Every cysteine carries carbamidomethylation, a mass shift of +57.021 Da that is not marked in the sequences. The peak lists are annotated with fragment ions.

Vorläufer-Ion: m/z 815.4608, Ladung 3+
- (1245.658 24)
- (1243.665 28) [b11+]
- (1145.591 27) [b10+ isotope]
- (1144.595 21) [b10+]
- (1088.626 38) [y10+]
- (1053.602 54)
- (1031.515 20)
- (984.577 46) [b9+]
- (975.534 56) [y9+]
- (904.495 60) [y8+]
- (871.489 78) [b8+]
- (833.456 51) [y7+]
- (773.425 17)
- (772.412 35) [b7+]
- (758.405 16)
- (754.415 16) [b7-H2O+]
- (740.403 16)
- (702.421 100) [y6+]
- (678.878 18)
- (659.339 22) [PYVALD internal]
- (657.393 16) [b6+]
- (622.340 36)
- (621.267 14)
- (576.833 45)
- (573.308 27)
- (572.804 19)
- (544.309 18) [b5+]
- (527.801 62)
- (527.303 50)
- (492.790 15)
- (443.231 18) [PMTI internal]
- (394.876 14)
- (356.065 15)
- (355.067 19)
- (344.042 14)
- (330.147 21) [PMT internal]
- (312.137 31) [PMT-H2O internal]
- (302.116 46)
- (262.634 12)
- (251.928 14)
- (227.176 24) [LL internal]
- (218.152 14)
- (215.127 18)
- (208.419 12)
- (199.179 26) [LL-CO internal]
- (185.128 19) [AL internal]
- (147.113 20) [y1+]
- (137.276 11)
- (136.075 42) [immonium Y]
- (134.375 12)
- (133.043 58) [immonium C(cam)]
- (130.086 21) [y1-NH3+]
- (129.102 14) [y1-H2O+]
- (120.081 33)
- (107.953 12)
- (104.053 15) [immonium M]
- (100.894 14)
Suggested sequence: LPYVALDVICVLLAAMPMTILK
Reliability: almost certain
Also possible: n/a
Mods: only the fixed ones; Formula: C114H194N24O28S3; Precursor error: -2.1 ppm; Species: Mus musculus; Neutral mass: 2443.361 Da; Residues whose order the peaks leave open: L1-A5, P17-L21

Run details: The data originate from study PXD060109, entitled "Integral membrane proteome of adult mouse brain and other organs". The specimen is from Mus musculus. Recorded for this sample: genotype: wild type; material: spleen; extract: integral membrane fraction (carbonate-extracted); time: adult. Protease: trypsin.